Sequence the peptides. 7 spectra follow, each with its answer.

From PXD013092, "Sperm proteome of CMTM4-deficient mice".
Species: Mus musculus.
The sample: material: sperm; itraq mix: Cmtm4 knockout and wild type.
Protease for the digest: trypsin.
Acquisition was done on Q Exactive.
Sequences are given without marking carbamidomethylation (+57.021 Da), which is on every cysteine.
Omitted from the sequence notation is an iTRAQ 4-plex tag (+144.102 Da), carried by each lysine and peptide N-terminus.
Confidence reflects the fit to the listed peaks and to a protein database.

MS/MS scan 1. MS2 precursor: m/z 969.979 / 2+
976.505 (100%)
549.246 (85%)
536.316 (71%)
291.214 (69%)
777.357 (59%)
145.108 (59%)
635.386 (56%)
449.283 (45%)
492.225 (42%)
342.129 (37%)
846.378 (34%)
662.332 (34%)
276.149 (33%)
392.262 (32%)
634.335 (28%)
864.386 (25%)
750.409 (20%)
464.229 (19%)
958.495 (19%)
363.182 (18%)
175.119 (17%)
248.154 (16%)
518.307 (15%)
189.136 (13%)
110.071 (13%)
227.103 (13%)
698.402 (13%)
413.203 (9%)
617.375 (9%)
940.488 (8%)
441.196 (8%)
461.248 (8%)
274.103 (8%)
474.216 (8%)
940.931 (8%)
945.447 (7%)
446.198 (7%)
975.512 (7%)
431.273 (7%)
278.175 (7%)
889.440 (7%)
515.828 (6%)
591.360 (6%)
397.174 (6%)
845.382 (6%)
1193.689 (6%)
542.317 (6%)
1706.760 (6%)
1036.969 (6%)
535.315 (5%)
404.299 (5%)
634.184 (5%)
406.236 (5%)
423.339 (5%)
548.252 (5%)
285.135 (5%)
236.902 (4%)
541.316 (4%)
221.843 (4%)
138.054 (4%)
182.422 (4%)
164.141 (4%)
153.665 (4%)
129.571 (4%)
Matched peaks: 291.214 (y1 +K), 392.262 (y2 +T), 449.283 (y3 +G), 536.316 (y4 +S), 635.386 (y5 +V), 750.409 (y6 +D), 976.505 (y8 +PE), 276.149 (b1 +M), 363.182 (b2 +S), 492.225 (b3 +E), 549.246 (b4 +G), 662.332 (b5 +I), 777.357 (b6 +D), 864.386 (b7 +S), 431.273 (y3-H2O), 518.307 (y4-H2O), 617.375 (y5-H2O), 958.495 (y8-H2O), 474.216 (b3-H2O), 846.378 (b7-H2O), 945.447 (b8-H2O), 248.154 (a1), 464.229 (a3), 634.335 (a5), 227.103 (int PE), 274.103 (int SEG), 342.129 (int PED), 413.203 (int SVPE), 441.196 (int VPED), 145.108 (whole tag)
Best hit: MSEGIDSVPEDVSGTK
Chance of being right: 99%

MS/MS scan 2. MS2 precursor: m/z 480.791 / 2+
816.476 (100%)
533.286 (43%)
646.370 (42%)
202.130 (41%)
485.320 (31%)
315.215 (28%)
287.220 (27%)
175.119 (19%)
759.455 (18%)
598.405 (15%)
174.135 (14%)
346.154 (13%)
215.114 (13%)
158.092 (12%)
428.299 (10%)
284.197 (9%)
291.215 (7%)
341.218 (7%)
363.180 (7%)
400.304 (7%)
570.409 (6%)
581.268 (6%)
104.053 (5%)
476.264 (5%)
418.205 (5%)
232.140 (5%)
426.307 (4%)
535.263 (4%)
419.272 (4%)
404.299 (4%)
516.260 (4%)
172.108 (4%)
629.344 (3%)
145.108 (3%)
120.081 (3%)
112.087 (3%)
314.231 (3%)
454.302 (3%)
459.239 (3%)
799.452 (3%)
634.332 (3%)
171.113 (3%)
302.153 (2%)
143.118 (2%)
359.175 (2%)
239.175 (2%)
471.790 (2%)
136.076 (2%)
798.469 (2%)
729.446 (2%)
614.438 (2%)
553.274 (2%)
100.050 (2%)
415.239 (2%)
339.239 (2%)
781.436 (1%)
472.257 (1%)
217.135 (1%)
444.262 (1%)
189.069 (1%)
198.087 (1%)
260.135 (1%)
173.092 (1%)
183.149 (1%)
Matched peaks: 175.119 (y1 +R), 232.140 (y2 +G), 363.180 (y3 +M), 476.264 (y4 +L), 533.286 (y5 +G), 646.370 (y6 +L), 759.455 (y7 +I), 202.130 (b1 +G), 315.215 (b2 +I), 428.299 (b3 +L), 485.320 (b4 +G), 598.405 (b5 +L), 729.446 (b6 +M), 158.092 (y1-NH3), 215.114 (y2-NH3), 346.154 (y3-NH3), 459.239 (y4-NH3), 516.260 (y5-NH3), 629.344 (y6-NH3), 174.135 (a1), 287.220 (a2), 400.304 (a3), 570.409 (a5), 471.790 (precursor-H2O^2+), 143.118 (int LG-CO), 171.113 (int LG), 189.069 (int MG), 284.197 (int ILG), 302.153 (int GLM), 359.175 (int GLMG), 415.239 (int LGLM), 104.053 (imm M), 112.087 (imm R-NH3), 145.108 (whole tag)
Best hit: GILGLMGR
Chance of being right: 99%

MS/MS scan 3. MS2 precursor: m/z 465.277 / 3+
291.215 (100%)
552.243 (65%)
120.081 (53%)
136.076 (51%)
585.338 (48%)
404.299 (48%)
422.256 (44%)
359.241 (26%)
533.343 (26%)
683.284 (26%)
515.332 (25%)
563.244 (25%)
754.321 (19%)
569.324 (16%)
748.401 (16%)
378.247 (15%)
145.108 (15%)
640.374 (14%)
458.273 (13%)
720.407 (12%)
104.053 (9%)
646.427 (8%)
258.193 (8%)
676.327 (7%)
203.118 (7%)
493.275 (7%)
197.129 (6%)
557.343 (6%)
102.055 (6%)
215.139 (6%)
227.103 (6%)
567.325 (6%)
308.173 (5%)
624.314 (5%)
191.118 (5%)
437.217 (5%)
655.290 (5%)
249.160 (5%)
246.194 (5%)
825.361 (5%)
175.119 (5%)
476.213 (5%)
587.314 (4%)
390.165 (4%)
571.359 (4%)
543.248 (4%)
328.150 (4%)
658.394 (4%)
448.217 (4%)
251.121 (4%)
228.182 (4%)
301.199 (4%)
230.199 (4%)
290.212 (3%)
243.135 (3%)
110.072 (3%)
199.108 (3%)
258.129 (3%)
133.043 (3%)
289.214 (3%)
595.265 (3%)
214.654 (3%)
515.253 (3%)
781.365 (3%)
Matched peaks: 291.215 (y1 +K), 404.299 (y2 +L), 533.343 (y3 +E), 646.427 (y4 +L), 258.193 (b1 +L), 359.241 (b2 +T), 585.338 (b4 +PE), 748.401 (b5 +Y), 515.332 (y3-H2O), 567.325 (b4-H2O), 230.199 (a1), 557.343 (a4), 720.407 (a5), 199.108 (int TP), 215.139 (int LE-CO), 227.103 (int PE), 243.135 (int LE), 328.150 (int TPE), 390.165 (int PEY), 102.055 (imm E), 136.076 (imm Y), 145.108 (whole tag)
Best hit: LTPEYLELK
Chance of being right: 99%

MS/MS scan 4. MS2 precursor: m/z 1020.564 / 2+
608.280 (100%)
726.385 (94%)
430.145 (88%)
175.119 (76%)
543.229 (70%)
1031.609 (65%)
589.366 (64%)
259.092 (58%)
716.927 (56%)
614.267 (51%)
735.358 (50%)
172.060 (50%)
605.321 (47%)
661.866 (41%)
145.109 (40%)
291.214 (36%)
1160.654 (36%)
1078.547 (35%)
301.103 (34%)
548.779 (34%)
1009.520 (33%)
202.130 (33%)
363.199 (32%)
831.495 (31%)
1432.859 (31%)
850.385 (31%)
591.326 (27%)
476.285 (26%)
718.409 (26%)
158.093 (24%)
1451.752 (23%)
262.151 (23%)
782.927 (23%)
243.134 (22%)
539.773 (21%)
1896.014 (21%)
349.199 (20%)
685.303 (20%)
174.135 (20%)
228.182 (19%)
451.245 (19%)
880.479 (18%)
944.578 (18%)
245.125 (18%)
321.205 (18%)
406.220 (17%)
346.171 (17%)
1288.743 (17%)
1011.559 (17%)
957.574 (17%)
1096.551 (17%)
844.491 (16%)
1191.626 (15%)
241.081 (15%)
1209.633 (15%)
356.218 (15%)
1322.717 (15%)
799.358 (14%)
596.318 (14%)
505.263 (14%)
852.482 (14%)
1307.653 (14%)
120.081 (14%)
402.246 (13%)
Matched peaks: 175.119 (y1 +R), 262.151 (y2 +S), 363.199 (y3 +T), 476.285 (y4 +I), 589.366 (y5 +L), 718.409 (y6 +E), 831.495 (y7 +L), 944.578 (y8 +I), 1031.609 (y9 +S), 1160.654 (y10 +E), 1432.859 (y11 +K), 716.927 (y11^2+), 202.130 (b1 +G), 349.199 (b2 +F), 406.220 (b3 +G), 608.280 (b5 +SD), 880.479 (b6 +K), 1009.520 (b7 +E), 1096.551 (b8 +S), 548.779 (b8^2+), 1209.633 (b9 +I), 605.321 (b9^2+), 1322.717 (b10 +L), 661.866 (b10^2+), 1451.752 (b11 +E), 726.385 (b11^2+), 782.927 (b12^2+ +L), 158.093 (y1-NH3), 245.125 (y2-NH3), 346.171 (y3-NH3), 1078.547 (b8-H2O), 539.773 (b8-H2O^2+), 1191.626 (b9-H2O), 596.318 (b9-H2O^2+), 174.135 (a1), 321.205 (a2), 852.482 (a6), 1011.559 (precursor-H2O^2+), 243.134 (int LE), 356.218 (int ILE), 402.246 (int KE), 120.081 (imm F), 145.109 (whole tag)
Best hit: GFGSDKESILELITSR
Chance of being right: 99%

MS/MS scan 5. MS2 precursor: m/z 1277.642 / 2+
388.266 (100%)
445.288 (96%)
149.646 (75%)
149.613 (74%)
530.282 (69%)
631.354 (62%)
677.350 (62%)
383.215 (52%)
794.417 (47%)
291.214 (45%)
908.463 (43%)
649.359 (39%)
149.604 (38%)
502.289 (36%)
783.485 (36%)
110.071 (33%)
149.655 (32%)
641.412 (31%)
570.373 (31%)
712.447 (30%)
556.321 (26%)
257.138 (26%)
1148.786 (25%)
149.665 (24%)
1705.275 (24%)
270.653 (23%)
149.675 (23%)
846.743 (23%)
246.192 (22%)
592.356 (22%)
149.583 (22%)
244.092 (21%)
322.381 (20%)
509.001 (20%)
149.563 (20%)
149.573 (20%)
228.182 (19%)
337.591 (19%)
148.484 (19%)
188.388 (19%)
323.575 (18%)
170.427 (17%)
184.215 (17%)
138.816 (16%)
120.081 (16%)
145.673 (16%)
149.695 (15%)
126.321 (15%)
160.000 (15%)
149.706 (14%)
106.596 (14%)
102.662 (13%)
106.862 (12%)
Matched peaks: 291.214 (y1 +K), 388.266 (y2 +P), 445.288 (y3 +G), 631.354 (y5 +GE), 794.417 (y6 +Y), 908.463 (y7 +N), 383.215 (b2 +TH), 530.282 (b3 +F), 677.350 (b4 +F), 556.321 (y4-H2O), 502.289 (a3), 649.359 (a4), 244.092 (int GEG), 110.071 (imm H), 120.081 (imm F)
Best hit: THFFLNAGNLCNLNYGEGPK
Chance of being right: 90%

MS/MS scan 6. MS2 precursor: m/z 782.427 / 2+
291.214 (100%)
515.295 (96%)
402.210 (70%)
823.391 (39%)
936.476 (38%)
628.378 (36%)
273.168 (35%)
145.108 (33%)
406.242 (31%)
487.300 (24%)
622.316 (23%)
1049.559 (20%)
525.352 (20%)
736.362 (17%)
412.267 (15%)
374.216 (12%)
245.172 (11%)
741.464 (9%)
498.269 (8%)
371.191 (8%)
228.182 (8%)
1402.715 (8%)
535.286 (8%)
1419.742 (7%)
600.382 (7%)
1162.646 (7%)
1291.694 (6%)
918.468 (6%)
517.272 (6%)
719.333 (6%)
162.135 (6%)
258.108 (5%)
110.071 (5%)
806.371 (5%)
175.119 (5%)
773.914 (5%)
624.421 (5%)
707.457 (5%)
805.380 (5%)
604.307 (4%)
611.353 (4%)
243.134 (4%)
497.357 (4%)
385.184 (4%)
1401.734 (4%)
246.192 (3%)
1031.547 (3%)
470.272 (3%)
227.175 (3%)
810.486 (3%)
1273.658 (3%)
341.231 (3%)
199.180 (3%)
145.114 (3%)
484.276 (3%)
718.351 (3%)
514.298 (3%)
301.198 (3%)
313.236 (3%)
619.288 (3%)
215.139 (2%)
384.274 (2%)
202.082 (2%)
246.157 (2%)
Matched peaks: 291.214 (y1 +K), 406.242 (y2 +D), 535.286 (y3 +E), 622.316 (y4 +S), 736.362 (y5 +N), 823.391 (y6 +S), 936.476 (y7 +L), 1049.559 (y8 +I), 1162.646 (y9 +L), 1291.694 (y10 +E), 273.168 (b1 +Q), 402.210 (b2 +E), 515.295 (b3 +L), 628.378 (b4 +I), 741.464 (b5 +L), 517.272 (y3-H2O), 604.307 (y4-H2O), 718.351 (y5-H2O), 719.333 (y5-NH3), 805.380 (y6-H2O), 806.371 (y6-NH3), 918.468 (y7-H2O), 1031.547 (y8-H2O), 385.184 (b2-NH3), 498.269 (b3-NH3), 611.353 (b4-NH3), 810.486 (b6-H2O), 245.172 (a1), 374.216 (a2), 487.300 (a3), 600.382 (a4), 773.914 (precursor-NH3^2+), 199.180 (int LI-CO), 202.082 (int SN), 215.139 (int EL-CO), 227.175 (int LI), 243.134 (int EL), 145.108 (whole tag)
Best hit: QELILSNSEDK
Chance of being right: 99%

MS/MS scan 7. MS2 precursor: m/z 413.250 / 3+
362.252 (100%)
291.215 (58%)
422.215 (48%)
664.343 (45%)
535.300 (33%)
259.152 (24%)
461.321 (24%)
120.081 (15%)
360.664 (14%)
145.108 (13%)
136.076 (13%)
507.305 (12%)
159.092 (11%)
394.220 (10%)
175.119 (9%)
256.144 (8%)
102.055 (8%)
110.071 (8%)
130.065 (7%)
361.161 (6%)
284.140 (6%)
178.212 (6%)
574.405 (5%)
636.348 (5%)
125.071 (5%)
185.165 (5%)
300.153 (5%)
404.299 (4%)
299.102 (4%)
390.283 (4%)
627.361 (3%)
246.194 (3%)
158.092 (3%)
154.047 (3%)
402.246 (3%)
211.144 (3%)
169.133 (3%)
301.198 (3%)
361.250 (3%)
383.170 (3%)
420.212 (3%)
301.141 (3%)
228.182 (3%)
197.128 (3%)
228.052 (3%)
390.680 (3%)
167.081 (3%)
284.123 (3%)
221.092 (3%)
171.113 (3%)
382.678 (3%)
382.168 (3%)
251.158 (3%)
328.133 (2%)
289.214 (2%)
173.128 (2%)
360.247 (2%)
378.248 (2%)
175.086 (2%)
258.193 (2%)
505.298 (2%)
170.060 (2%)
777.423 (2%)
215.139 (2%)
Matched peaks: 291.215 (y1 +K), 362.252 (y2 +A), 461.321 (y3 +V), 574.405 (y4 +L), 259.152 (b1 +N), 422.215 (b2 +Y), 535.300 (b3 +L), 664.343 (b4 +E), 777.423 (b5 +L), 394.220 (a2), 507.305 (a3), 636.348 (a4), 171.113 (int VA), 102.055 (imm E), 136.076 (imm Y), 145.108 (whole tag)
Best hit: NYLELVAK
Chance of being right: 99%